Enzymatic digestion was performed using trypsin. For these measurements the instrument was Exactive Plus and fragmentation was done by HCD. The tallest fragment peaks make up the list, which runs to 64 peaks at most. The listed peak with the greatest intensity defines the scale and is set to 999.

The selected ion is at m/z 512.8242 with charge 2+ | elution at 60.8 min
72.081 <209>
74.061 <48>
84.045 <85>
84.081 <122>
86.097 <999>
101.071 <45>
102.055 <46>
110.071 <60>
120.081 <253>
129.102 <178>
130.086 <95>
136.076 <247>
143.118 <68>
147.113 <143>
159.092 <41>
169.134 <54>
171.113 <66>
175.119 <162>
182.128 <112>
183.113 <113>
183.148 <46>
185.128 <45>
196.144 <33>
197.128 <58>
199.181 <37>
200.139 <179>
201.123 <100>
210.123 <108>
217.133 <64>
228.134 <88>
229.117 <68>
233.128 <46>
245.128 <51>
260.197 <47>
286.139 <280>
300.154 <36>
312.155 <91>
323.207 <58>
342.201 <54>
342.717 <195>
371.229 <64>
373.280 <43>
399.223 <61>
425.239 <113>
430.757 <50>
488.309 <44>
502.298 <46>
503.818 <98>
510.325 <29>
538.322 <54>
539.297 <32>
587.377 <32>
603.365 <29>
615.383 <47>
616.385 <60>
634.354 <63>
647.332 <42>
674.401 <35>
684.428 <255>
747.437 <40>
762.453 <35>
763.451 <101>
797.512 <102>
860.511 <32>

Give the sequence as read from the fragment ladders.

The precursor, m/z 512.8242 with charge state 2+, has neutral mass 1023.634 Da.

y ladder from the C-terminus, baseline water + proton = 19.018:
y1 147.113: +128.095 = K
y2 260.197: +113.084 = L/I
y3 373.280: +113.083 = L/I
y4 488.309: +115.029 = D
y5 587.377: +99.068 = V
y6 684.428: +97.051 = P
y7 797.512: +113.084 = L/I
Beyond the last y ion, up to the whole peptide (MH+): 227.13 = a mass that would fit A + R, or L/I + N, or Q + V

Combined: [227.13 Da]LPVDLLK. These steps give only the mass of each gap. I and L are not distinguished.

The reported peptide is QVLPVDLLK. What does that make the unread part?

227.13 Da is QV, whose residues add up to 227.127.
The whole peptide comes to 1023.633 Da, against 1023.634 measured.

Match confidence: 99%
Assigned peaks:
| m/z | ion |
|---|---|
| 147.11 | y1 |
| 260.20 | y2 |
| 373.28 | y3 |
| 488.31 | y4 |
| 587.38 | y5 |
| 684.43 | y6 |
| 342.72 | y6^2 |
| 797.51 | y7 |
| 228.13 | b2 |
| 129.10 | y1-18 |
| 130.09 | y1-17 |
| 210.12 | b2-18 |
| 323.21 | b3-18 |
| 634.35 | b6-18 |
| 747.44 | b7-18 |
| 101.07 | a1 |
| 200.14 | a2 |
| 503.82 | precursor-18^2 |
| 169.13 | int(PV-28) |
| 197.13 | int(PV) |
| 201.12 | int(DL-28) |
| 229.12 | int(DL) |
| 312.16 | int(PVD) |
| 342.20 | int(DLL) |
| 425.24 | int(LPVD) |
| 538.32 | int(PVDLL) |
| 72.08 | imm(V) |
| 84.05 | imm(Q-17) |
| 84.08 | imm(K-17) |
| 86.10 | imm(L/I) |